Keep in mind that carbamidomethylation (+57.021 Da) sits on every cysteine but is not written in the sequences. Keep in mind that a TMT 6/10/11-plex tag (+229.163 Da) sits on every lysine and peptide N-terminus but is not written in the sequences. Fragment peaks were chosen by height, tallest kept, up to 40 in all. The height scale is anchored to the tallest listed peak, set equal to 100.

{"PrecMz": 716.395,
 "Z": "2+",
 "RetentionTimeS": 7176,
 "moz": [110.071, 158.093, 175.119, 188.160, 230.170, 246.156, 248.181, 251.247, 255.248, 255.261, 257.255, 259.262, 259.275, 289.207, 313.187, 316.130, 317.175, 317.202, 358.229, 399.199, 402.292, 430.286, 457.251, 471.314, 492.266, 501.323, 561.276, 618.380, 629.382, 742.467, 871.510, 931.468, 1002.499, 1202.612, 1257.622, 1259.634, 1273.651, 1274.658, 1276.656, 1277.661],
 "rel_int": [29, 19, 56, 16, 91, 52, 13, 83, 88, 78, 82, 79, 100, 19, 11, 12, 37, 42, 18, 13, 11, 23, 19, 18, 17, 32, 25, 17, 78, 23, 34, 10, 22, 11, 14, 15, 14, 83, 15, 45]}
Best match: SIAQLQ[Deamidated]WEAR
ID confidence: 99%
Elemental formula: C61[13C]4H103N16[15N]O19; Theoretical neutral mass: 1430.7721 Da; Intensity explained: 37%; Backbone bonds with an ion: 8 of 9; From protein: Vitellogenin (MGAL_10B083961, A0A8B6F3S5); Position in protein: 2093-2102; Protein's organism: Mytilus galloprovincialis
Assignments: 158.093: y1-NH3, 175.119: y1, 230.170: cleaved tag, 246.156: y2, 289.207: a1, 313.187: int IAQ, 317.202: b1, 402.292: a2, 430.286: b2, 501.323: b3, 561.276: y4, 629.382: b4, 742.467: b5, 871.510: b6, 931.468: y7, 1002.499: y8

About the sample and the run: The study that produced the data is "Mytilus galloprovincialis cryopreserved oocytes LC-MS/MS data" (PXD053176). Biological source: Mytilus galloprovincialis. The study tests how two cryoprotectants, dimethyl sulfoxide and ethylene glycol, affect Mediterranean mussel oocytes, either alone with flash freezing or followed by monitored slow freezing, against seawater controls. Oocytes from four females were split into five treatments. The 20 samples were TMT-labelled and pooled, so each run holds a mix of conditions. The sample: material: oocytes; multiplexed conditions: seawater control, DMSO 1.5 M, ethylene glycol 1.5 M, each cryoprotectant with flash freezing or monitored slow freezing; fraction: 6. Protease: trypsin. The instrument in this experiment was LTQ Orbitrap Elite.